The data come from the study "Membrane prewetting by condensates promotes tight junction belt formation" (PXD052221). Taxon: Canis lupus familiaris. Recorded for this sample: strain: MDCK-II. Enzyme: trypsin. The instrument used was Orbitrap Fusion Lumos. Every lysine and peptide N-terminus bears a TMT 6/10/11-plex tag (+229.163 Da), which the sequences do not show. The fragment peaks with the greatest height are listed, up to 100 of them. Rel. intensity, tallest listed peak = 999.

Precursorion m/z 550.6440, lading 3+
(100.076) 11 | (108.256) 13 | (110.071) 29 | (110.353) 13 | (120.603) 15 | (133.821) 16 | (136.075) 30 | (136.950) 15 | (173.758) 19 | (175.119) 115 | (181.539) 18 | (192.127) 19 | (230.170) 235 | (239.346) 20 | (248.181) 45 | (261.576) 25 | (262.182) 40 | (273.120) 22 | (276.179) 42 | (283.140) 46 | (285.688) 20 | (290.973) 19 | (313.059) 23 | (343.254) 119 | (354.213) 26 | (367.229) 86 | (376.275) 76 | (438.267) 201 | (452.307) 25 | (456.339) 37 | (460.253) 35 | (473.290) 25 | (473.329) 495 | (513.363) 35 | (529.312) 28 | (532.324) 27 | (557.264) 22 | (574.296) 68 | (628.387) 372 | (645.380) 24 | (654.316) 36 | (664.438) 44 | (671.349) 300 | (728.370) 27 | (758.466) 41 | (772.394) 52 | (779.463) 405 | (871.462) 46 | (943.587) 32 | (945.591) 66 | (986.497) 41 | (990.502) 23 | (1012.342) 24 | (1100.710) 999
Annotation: 175.119 y1 | 460.253 y4 | 574.296 y5 | 671.349 y6 | 772.394 y7 | 871.462 y8 | 986.497 y9 | 367.229 b1 | 438.267 b2 | 276.179 b3++ | 664.438 b4 | 779.463 b5 | 273.120 y2-NH3 | 557.264 y5-NH3 | 654.316 y6-NH3 | 283.140 int(PNA) | 110.071 immonium H | 230.170 cleaved tag
Potential peptides:
1. HALLDVTPNAVDR, 99%
Molecular formula: C69[13C]4H121N20[15N]O22 | Theoretical neutral mass: 1648.9100 Da | Error: +0.1 ppm | Explained intensity: 39% | Backbone bonds with an ion: 10 of 12 | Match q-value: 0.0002 | From protein: Tight junction protein 1 (TJP1, O97758) | Residues: 702-714 | Taxon: Canis lupus | Precursor neutral mass: 1648.910 Da | Order not fixed by the main ion series: A10-D12